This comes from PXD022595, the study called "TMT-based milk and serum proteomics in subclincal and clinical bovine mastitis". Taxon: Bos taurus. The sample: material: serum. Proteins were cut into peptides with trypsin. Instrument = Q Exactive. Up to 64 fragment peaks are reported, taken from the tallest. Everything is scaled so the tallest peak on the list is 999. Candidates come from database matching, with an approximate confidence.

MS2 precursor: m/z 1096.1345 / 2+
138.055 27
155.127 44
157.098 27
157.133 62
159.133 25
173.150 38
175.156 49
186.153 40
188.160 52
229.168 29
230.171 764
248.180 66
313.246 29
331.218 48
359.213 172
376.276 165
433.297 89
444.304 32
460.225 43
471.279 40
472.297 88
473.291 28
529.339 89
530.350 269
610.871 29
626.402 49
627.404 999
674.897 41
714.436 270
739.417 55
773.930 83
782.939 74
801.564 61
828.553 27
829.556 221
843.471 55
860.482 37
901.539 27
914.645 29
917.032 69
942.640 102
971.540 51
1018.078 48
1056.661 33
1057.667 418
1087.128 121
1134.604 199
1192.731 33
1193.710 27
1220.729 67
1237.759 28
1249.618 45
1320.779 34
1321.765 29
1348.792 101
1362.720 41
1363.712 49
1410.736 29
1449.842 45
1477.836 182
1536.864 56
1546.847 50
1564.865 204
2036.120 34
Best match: [TMT6plex]-ELK[TMT6plex]LDYQESPPGK[TMT6plex], secure, 99%
Modified residues: a TMT 6/10/11-plex tag on the N-terminus, a TMT 6/10/11-plex tag on K3 and a TMT 6/10/11-plex tag on K13; Molecular formula: C91[13C]12H166N19[15N]3O29; Monoisotopic mass: 2190.2505 Da; Intensity explained: 84%; Protein match: Inter-alpha-trypsin inhibitor heavy chain H4 (ITIH4, Q3T052)
Fragment annotation: {"627.404": "y4", "230.171": "intact tag", "1057.667": "b5", "714.436": "y5", "530.350": "y3", "829.556": "b3", "1564.865": "b9", "1134.604": "y8", "1477.836": "b8", "359.213": "b1", "376.276": "y1", "1087.128": "precursor-H2O^2", "942.640": "b4", "1348.792": "b7", "433.297": "y2", "472.297": "b2", "773.930": "b9-H2O^2", "782.939": "b9^2", "917.032": "y12^2", "1220.729": "b6", "801.564": "a3", "1536.864": "a9", "739.417": "b8^2", "843.471": "y6", "971.540": "y7", "1546.847": "b9-H2O", "1363.712": "y10 isotope", "331.218": "a1", "1249.618": "y9", "1449.842": "a8", "1362.720": "y10", "674.897": "b7^2", "860.482": "y11^2", "1192.731": "a6", "444.304": "a2", "914.645": "a4", "610.871": "b6^2"}